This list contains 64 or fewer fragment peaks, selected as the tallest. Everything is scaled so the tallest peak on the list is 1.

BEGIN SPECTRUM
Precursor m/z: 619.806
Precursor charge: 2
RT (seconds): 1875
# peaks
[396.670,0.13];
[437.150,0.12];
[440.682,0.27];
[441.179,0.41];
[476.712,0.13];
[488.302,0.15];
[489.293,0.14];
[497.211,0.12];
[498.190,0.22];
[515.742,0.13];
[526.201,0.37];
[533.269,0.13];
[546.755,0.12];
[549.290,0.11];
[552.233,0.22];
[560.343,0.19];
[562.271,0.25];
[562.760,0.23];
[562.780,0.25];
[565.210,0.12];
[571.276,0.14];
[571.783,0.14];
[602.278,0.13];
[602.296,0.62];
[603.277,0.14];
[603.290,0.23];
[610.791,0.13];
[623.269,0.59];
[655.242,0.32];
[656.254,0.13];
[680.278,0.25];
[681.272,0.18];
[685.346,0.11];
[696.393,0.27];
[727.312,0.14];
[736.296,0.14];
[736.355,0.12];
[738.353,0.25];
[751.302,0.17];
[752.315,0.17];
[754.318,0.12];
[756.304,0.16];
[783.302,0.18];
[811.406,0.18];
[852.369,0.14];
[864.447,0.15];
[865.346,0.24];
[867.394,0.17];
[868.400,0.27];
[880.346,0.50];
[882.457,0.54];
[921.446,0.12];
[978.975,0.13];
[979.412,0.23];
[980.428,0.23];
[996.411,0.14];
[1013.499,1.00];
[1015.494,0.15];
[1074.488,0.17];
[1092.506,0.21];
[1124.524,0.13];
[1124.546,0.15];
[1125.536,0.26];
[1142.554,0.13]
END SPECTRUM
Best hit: PQMADHAEVLK, 0.99
Molecular formula: C53H87N15O17S; Calculated mass: 1237.6125 Da; Bond coverage: 10 of 10; Observed mass: 1237.597 Da; Termini: one end was not made by the enzyme
Fragment assignments:
b_8++	440.68
y_4	488.30
b_5-NH3	526.20
b_10++	546.76
y_10-H2O++	562.27
y_10-NH3++	562.78
y_10++	571.28
y_10++ iso1	571.78
p-H2O++	610.79
b_6	680.28
y_6	696.39
b_7	751.30
y_7	811.41
y_8-H2O	864.45
b_8	880.35
y_8	882.46
b_9	979.41
y_9	1013.50
b_10-H2O	1074.49
b_10	1092.51
y_10-NH3	1124.55

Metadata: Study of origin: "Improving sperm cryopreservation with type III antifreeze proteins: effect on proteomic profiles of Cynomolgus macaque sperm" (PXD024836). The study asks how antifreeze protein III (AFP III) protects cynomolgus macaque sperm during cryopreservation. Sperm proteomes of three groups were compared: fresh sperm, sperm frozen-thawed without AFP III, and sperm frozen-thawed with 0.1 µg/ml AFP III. Sample details: organism: Macaca fascicularis; material: sperm. Digested with trypsin. MS/MS acquired on timsTOF Pro.